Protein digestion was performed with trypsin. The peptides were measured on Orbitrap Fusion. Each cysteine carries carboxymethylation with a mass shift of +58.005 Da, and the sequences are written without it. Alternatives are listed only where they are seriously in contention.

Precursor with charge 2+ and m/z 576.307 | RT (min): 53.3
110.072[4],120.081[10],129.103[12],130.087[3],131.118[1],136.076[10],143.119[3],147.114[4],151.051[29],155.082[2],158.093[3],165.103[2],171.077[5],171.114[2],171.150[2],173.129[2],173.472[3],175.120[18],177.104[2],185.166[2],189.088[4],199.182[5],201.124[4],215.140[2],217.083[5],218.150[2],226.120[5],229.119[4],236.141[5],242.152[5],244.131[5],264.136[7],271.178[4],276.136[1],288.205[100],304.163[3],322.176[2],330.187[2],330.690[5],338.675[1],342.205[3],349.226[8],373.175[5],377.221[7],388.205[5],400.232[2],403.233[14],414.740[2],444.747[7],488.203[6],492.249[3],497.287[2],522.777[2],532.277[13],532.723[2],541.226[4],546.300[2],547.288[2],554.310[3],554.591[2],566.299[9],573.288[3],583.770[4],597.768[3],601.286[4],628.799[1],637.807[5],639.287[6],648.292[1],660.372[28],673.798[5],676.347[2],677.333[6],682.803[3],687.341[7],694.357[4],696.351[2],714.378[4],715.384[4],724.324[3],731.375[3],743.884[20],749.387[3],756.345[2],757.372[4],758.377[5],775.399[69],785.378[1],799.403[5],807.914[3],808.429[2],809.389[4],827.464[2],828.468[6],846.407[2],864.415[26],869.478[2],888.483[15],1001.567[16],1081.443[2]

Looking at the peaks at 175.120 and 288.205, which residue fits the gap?
The distance between the peaks is 113.085, which fits the residue mass of leucine or isoleucine (L/I), 113.084.

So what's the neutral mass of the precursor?
1150.599 Da = 2 × (m/z − 1.00728).

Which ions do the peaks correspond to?
  175.120 y1 +R
  288.205 y2 +L
  403.233 y3 +D
  532.277 y4 +E
  660.372 y5 +K
  330.690 y5++
  492.249 b4
  749.387 b6 +KE
  864.415 b7 +D
  158.093 y1-NH3
  271.178 y2-NH3
  322.176 y5-NH3++
  731.375 b6-H2O
  846.407 b7-H2O
  377.221 a3
  373.175 int KED
  136.076 imm(Y)

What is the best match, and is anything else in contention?
YLQSKEDLR (near certain, 98%)

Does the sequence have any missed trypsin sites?
Missed cleavages: 1; C-terminal to K5.

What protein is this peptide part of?
Nesprin-2 (SYNE2, A0A8D1RU35), residues 2153 to 2161; number of other genes with the same peptide: 4.

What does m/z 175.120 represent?
The peak at m/z 175.120 is assigned to y1, which represents the last residue (R), charge 1+.